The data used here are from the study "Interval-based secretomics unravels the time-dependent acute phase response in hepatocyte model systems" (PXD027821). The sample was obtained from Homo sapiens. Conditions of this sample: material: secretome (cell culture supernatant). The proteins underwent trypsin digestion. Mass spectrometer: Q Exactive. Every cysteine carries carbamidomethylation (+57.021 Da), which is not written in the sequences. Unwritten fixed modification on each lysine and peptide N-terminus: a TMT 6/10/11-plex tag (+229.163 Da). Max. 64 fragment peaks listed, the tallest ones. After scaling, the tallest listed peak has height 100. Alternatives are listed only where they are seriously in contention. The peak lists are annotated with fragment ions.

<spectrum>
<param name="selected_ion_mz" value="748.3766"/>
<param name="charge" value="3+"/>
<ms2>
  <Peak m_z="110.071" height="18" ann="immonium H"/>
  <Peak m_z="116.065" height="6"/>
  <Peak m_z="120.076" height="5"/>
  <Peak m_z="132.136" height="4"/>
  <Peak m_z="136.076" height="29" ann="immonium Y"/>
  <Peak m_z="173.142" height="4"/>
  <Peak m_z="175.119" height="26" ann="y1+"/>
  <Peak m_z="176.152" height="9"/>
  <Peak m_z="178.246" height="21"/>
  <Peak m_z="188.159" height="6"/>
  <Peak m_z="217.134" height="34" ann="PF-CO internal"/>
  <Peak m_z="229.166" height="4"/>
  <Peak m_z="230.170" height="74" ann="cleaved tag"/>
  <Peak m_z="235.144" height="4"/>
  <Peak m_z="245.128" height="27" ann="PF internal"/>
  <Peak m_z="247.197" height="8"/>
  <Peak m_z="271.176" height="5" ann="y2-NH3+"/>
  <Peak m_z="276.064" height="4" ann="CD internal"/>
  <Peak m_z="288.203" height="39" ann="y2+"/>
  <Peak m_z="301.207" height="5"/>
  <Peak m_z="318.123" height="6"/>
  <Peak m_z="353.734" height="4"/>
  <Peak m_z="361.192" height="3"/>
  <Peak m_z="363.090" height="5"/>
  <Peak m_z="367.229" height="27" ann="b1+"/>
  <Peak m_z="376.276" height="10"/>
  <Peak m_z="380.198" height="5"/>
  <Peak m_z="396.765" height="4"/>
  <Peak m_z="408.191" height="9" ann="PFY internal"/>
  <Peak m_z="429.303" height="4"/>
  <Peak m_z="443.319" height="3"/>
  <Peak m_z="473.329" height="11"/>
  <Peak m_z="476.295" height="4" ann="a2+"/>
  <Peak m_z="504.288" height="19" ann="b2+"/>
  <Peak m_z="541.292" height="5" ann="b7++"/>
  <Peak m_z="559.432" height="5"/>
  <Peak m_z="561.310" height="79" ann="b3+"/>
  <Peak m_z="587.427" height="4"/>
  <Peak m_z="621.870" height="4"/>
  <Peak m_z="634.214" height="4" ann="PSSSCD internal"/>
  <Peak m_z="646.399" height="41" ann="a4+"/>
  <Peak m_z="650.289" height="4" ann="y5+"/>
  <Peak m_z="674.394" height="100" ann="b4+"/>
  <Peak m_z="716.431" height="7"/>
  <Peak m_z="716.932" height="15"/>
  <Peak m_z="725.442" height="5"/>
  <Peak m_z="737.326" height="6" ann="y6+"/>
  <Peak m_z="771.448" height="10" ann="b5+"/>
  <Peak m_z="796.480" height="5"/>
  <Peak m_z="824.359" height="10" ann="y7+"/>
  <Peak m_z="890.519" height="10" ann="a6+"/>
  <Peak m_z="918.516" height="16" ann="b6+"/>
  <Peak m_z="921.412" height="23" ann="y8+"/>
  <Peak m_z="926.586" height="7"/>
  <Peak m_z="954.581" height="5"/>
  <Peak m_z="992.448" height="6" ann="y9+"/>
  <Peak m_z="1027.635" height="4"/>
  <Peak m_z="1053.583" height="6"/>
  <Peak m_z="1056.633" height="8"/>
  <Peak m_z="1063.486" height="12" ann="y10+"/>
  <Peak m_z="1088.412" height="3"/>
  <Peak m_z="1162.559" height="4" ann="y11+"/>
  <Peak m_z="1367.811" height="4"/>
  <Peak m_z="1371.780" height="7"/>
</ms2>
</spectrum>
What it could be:
- HHGIPFYVAAPSSSCDLR (confidence 99%)
Chemical formula: C97[13C]4H152N27[15N]O28S
Precursor mass error: -3.4 ppm
Bonds covered: 15 of 17
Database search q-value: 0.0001
From protein: Methylthioribose-1-phosphate isomerase (MRI1, Q9BV20)
Stretches of unproven order: S14-D16